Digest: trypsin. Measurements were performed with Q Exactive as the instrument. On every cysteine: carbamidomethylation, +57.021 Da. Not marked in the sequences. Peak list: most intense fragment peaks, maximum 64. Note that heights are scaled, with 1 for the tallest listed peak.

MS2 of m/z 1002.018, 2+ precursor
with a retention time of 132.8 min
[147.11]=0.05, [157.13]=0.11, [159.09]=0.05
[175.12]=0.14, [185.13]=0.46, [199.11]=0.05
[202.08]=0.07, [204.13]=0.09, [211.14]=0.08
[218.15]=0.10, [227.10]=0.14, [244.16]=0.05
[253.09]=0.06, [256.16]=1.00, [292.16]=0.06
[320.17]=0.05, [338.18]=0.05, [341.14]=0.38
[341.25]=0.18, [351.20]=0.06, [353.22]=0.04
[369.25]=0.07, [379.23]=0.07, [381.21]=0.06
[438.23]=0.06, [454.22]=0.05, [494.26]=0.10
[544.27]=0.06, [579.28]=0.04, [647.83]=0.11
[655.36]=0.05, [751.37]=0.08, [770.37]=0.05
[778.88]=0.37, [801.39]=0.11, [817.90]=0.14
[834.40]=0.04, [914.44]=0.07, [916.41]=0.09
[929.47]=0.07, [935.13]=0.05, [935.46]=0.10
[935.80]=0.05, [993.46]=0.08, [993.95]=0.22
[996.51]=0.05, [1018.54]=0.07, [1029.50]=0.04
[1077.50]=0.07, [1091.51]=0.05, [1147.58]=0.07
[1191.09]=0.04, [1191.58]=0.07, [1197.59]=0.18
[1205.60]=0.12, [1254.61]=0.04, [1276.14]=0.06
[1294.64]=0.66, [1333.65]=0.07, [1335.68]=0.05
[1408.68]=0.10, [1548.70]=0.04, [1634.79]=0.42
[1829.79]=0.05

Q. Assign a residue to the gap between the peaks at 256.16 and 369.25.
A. The observed gap, 113.09, agrees with the residue mass of leucine or isoleucine (L/I), 113.08.

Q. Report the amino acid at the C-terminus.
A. Alanine, written A.

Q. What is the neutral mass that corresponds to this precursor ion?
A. 2002.021 Da = 2 × (m/z − 1.00728).

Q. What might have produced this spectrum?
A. LAALPENPPAIDWAYYKA (99%)

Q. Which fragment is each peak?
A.
256.16 b3
1294.64 y11
185.13 b2
1634.79 y14
341.14 int. PEN
341.25 a4
1197.59 y10
817.90 y14(2+)
227.10 int. PE
157.13 a2
647.83 y11(2+)
801.39 y6
1408.68 y12
494.26 int. PPAID
218.15 y2
916.41 y7
211.14 int. LP
379.23 int. PPAI
369.25 b4
544.27 y4
381.21 y3
292.16 int. YK
199.11 int. PE-28
454.22 int. LPEN
159.09 imm W
1029.50 y8
353.22 int. AALP

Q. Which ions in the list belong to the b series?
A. b2, b3 and b4.

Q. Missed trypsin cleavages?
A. The number of missed sites is 1: after K17.

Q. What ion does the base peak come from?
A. The ion observed at m/z 256.16 is b3. It represents the first 3 residues (LAA), charge 1+.